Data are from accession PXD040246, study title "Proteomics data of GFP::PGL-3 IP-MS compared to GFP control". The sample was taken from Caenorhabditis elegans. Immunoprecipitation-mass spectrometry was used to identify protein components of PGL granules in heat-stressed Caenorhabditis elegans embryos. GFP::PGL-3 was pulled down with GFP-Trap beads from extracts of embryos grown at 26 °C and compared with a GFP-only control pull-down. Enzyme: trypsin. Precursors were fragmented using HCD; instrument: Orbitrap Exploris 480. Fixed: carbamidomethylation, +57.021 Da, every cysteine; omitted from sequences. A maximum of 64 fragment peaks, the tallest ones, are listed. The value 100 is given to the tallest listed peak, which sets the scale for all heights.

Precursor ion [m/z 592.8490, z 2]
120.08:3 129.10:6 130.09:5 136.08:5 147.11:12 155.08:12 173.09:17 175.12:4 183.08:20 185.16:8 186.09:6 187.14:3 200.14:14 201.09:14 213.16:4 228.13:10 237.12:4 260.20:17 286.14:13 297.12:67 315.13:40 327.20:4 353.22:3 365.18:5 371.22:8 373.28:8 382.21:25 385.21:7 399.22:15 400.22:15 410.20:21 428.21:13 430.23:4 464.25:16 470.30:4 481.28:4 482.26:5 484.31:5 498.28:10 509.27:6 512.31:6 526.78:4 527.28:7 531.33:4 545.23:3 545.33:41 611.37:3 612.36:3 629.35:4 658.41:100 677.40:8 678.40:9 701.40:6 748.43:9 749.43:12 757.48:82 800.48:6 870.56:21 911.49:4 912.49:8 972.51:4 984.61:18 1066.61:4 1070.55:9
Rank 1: EANLVLGDIIK
Reliability: 0.99
Modifications: none
Bond coverage: 8 of 10
Protein match: Pyruvate carboxylase 1 (pyc-1, O17732)
Protein's organism: Caenorhabditis elegans
Observed mass: 1183.683 Da
Stretches of unproven order: E1-A2, G7-D8
Peak labels: 658.41 [y6], 757.48 [y7], 297.12 [b3-H2O], 545.33 [y5], 315.13 [b3], 410.20 [b4-H2O], 870.56 [y8], 183.08 [b2-H2O], 984.61 [y9], 173.09 [a2], 260.20 [y2], 400.22 [a4], 399.22 [int(LGDI)], 201.09 [b2], 200.14 [int(NL-CO)], 428.21 [b4], 286.14 [int(LGD)], 147.11 [y1], 228.13 [int(NL)], 185.16 [int(LV-CO)], 373.28 [y3], 527.28 [b5], 385.21 [int(VLGD)], 129.10 [y1-H2O], 509.27 [b5-H2O], 186.09 [int(AN)], 130.09 [y1-NH3], 213.16 [int(LV)], 327.20 [int(NLV)], 470.30 [y4-H2O]